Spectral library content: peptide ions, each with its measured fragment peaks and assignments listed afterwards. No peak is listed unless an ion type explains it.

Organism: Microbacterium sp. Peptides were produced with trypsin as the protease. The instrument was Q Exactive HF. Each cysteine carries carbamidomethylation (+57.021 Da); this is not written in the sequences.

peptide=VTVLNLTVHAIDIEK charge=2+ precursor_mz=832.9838
(1365.774 29) "y12"
(1252.693 56) "y11"
(1025.562 42) "y9"
(924.510 25) "y8"
(825.443 42) "y7"
(688.388 8) "y6"
(504.270 11) "y4"
(389.241 15) "y3"
(314.205 8) "int(TVL)"
(300.191 13) "b3"
(282.181 100) "b3-H2O"
(276.156 10) "y2"
(258.146 12) "y2-H2O"
(228.134 11) "int(LN)"
(201.124 39) "b2"
(183.113 37) "b2-H2O"
(173.128 14) "a2"
(147.113 27) "y1"
(129.102 12) "y1-H2O"
Probability: 99%